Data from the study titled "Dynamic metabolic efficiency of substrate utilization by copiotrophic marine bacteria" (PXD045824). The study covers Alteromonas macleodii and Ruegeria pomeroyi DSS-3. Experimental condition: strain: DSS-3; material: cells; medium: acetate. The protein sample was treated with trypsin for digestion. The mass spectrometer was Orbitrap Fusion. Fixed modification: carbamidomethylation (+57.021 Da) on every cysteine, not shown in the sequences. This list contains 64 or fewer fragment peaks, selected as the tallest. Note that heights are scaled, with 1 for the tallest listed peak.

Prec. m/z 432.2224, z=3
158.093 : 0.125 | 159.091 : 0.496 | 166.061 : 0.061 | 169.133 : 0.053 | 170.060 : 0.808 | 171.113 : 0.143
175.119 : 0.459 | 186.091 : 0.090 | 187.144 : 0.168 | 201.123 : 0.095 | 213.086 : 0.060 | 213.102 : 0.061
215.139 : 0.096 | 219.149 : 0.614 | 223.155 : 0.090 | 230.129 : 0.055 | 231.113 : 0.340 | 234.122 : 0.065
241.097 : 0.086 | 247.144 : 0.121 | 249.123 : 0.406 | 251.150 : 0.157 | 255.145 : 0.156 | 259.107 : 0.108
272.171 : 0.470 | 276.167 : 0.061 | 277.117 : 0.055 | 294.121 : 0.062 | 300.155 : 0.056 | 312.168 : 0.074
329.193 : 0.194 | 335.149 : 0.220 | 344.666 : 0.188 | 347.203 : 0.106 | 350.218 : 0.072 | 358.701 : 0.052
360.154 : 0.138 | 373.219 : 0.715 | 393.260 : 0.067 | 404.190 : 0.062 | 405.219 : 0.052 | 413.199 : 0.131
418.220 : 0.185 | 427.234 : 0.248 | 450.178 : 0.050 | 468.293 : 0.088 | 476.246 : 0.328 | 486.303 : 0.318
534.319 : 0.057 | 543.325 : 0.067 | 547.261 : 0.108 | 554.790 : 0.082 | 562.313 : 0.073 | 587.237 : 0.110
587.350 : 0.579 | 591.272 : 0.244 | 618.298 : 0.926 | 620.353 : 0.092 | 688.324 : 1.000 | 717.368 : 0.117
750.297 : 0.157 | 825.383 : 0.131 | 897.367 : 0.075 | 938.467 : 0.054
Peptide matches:
* WAVLHPDEATR - 0.99
Mods: none; Molecular formula: C58H87N17O17; Share of listed intensity explained: 30%; Species: Ruegeria pomeroyi
Interpreted peaks:
| m/z | ion |
|---|---|
| 158.093 | y1-NH3 |
| 159.091 | imm. W |
| 175.119 | y1 |
| 230.129 | a2 |
| 276.167 | y2 |
| 329.193 | a3 |
| 344.666 | y6 2+ |
| 347.203 | y3 |
| 350.218 | int(VLH) |
| 404.190 | y7-H2O 2+ |
| 413.199 | y7 2+ |
| 476.246 | y4 |
| 554.790 | y10 2+ |
| 591.272 | y5 |
| 688.324 | y6 |
| 825.383 | y7 |
| 938.467 | y8 |
Probably mixed in: VADLFYHDCR, 3+, precursor 432.53. Ions: b2 171.113, y2 335.149, y3 450.178, y4 587.237, y5 750.297, y6 897.367